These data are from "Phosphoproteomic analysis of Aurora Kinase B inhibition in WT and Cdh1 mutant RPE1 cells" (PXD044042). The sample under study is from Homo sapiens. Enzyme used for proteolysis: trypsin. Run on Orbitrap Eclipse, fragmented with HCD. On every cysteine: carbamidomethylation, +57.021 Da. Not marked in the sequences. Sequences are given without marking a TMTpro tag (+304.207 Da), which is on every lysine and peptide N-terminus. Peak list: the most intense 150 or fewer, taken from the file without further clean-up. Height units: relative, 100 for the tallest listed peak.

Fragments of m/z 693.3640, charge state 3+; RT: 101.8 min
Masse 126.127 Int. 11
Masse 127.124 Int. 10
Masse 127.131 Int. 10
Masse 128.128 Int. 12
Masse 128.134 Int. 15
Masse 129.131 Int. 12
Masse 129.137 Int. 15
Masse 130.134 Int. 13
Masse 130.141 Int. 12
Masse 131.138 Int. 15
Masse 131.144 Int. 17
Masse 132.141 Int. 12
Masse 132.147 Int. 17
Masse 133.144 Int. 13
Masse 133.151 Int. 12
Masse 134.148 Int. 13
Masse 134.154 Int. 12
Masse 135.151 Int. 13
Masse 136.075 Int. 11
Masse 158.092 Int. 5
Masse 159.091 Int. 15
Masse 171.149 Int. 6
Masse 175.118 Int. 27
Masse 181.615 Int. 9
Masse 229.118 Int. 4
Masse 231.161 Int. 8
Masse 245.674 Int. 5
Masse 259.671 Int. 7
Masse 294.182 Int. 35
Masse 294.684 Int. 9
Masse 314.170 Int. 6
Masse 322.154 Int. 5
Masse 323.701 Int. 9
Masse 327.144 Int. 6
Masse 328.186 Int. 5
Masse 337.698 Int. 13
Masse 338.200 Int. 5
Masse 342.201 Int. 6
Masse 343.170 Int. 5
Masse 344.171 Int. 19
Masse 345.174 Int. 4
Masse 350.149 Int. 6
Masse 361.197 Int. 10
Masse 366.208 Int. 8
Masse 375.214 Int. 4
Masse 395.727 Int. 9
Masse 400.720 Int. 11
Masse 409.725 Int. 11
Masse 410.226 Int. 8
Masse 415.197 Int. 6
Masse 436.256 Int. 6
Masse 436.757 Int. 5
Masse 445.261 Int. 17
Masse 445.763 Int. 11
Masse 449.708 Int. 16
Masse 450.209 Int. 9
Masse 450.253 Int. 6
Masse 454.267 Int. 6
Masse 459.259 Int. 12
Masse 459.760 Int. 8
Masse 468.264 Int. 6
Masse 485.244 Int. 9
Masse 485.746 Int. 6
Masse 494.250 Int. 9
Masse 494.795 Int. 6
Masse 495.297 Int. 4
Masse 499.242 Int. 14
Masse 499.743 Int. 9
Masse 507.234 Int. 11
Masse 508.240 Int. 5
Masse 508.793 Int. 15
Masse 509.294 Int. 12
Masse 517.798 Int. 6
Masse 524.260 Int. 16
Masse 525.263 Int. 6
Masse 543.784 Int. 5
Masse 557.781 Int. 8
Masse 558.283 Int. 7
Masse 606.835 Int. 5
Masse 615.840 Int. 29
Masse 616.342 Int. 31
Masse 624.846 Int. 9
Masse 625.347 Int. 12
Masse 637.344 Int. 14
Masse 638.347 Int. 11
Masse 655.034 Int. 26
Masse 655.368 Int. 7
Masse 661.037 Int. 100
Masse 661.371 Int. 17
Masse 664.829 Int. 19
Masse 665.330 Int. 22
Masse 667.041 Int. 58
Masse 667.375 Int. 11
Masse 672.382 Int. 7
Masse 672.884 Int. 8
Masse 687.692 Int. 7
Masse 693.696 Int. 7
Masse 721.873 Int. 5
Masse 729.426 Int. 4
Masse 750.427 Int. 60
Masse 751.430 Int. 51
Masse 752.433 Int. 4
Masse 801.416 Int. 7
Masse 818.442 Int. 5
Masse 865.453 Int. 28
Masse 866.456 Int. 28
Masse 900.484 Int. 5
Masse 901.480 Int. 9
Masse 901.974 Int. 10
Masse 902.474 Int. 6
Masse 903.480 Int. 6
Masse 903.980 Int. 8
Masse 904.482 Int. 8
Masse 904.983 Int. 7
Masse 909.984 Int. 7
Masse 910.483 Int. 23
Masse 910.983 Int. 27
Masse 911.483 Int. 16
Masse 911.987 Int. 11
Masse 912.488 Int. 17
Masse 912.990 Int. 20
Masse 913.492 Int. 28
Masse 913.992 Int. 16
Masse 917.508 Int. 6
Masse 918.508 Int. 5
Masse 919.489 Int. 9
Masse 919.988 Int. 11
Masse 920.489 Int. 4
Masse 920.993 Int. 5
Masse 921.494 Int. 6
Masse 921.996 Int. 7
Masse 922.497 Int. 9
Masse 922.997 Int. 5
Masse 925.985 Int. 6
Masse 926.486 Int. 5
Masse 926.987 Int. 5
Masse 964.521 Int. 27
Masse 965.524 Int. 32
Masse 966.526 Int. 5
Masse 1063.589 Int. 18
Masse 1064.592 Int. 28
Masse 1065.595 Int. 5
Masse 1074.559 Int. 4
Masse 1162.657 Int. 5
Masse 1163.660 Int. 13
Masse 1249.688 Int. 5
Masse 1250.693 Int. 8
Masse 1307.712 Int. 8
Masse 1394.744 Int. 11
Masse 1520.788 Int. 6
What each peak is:
175.12	y1 +R
361.20	y2 +W
524.26	y3 +Y
637.34	y4 +L
750.43	y5 +L
865.45	y6 +D
964.52	y7 +V
1063.59	y8 +V
1162.66	y9 +V
1249.69	y10 +S
625.35	y10++
231.16	b1++ +R
259.67	b2++ +G
343.17	b3++ +S[Phospho]
415.20	b5++ +SG
557.78	b8++ +SVV
664.83	b10++ +VD
158.09	y1-NH3
344.17	y2-NH3
507.23	y3-NH3
616.34	y10-H2O++
294.18	b3-H3PO4++
337.70	b4-H3PO4++
366.21	b5-H3PO4++
818.44	b6-H3PO4
409.73	b6-H3PO4++
449.71	b6-H2O++
917.51	b7-H3PO4
459.26	b7-H3PO4++
499.24	b7-H2O++
508.79	b8-H3PO4++
615.84	b10-H3PO4++
672.38	b11-H3PO4++
687.69	p-NH3+++
229.12	internal-DL
314.17	internal-VVD
322.15	internal-YW-CO
328.19	internal-VDL
342.20	internal-DLL
350.15	internal-YW
136.08	Y immonium
159.09	W immonium
126.13	reporter ion
127.12	reporter ion
127.13	reporter ion
128.13	reporter ion
128.13	reporter ion
129.13	reporter ion
129.14	reporter ion
130.13	reporter ion
130.14	reporter ion
131.14	reporter ion
131.14	reporter ion
132.14	reporter ion
132.15	reporter ion
133.14	reporter ion
133.15	reporter ion
134.15	reporter ion
134.15	reporter ion
135.15	reporter ion
294.68	b3-H3PO4++ isotope
338.20	b4-H3PO4++ isotope
345.17	y2-NH3 isotope
410.23	b6-H3PO4++ isotope
450.21	b6-H2O++ isotope
459.76	b7-H3PO4++ isotope
499.74	b7-H2O++ isotope
508.24	y3-NH3 isotope
509.29	b8-H3PO4++ isotope
525.26	y3 isotope
558.28	b8++ isotope
638.35	y4 isotope
665.33	b10++ isotope
672.88	b11-H3PO4++ isotope
751.43	y5 isotope
752.43	y5 2nd isotope
866.46	y6 isotope
918.51	b7-H3PO4 isotope
965.52	y7 isotope
966.53	y7 2nd isotope
Peptide call: RGS[Phospho]SGSVVVDLLYWR (prob. 98%)
Theoretical neutral mass: 2077.0682 Da
Intensity explained: 57%
Cleavages seen: 13 of 14
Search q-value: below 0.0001
Protein's organism: Homo sapiens
Neutral mass: 2077.070 Da
Order not shown by the fragments: S4-G5